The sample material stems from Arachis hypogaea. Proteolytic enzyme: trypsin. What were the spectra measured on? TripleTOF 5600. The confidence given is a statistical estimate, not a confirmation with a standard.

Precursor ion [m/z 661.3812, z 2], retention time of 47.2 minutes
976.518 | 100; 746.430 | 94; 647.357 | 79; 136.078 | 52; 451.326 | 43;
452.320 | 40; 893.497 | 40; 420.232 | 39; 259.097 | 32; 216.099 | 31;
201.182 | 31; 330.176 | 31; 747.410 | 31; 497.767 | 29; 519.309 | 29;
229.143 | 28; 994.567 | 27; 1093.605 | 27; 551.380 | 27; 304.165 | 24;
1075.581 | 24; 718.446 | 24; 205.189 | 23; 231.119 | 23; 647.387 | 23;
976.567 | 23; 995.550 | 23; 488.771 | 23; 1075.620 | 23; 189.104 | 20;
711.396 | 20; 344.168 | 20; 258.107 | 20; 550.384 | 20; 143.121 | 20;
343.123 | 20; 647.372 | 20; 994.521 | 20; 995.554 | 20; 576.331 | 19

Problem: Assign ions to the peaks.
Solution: 576.331 [y5], 420.232 [b1 +[iTRAQ8plex]-D], 519.309 [b2 +V], 647.372 [b3 +Q], 746.430 [b4 +V], 893.497 [b5 +F], 994.567 [b6 +T], 1093.605 [b7 +V], 976.518 [b6-H2O], 1075.620 [b7-H2O]

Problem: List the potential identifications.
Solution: [iTRAQ8plex]-DVQVFTVLP, 0.99

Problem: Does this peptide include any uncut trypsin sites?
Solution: The peptide contains none.

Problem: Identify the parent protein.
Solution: beta-aspartyl-peptidase (Ahy_A06g030465, A0A445CWB0), residues 248 to 256; number of other genes with the same peptide: 1.

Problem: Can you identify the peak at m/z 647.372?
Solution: m/z 647.372 corresponds to b3, i.e. the first 3 residues (DVQ), charge 1+.